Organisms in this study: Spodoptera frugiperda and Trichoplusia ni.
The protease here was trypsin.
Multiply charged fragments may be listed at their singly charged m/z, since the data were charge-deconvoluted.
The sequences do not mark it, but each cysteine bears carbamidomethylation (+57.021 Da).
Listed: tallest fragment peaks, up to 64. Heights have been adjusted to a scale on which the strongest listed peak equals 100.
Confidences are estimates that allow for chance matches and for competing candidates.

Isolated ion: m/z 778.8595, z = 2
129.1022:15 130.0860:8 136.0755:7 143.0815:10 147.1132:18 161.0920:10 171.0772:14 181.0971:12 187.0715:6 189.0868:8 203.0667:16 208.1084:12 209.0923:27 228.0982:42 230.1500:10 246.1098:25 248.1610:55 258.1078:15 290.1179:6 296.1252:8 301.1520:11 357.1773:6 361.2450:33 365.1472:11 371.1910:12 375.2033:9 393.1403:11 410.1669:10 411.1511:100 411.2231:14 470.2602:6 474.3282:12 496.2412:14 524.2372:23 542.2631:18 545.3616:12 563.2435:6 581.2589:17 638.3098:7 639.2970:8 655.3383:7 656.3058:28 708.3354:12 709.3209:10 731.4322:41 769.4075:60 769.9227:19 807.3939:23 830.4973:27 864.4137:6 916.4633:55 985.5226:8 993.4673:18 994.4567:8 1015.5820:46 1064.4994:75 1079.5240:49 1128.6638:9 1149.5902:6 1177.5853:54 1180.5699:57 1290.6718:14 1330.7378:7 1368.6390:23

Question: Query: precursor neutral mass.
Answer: The m/z less the proton mass (1.00728), all multiplied by 2, is 1555.704 Da.

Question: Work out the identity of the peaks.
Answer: 147.11 -> y1 +K; 248.16 -> y2 +T; 411.22 -> y3 +Y; 542.26 -> y4 +M; 656.31 -> y5 +N; 916.46 -> y7 +FL; 1079.52 -> y8 +Y; 1180.57 -> y9 +T; 1368.64 -> y11 +GM; 189.09 -> b2 +ST; 246.11 -> b3 +G; 129.10 -> y1-18; 130.09 -> y1-17; 230.15 -> y2-18; 171.08 -> b2-18; 228.10 -> b3-18; 161.09 -> a2; 290.12 -> internal-TGM; 375.20 -> internal-FLN; 136.08 -> imm(Y)

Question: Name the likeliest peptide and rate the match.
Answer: STGMTYFLNMYTK 0.99

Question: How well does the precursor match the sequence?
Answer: The computed m/z is 778.8598; the error is therefore -0.4 ppm.

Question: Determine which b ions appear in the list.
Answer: b2 and b3.

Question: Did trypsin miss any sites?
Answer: There are none.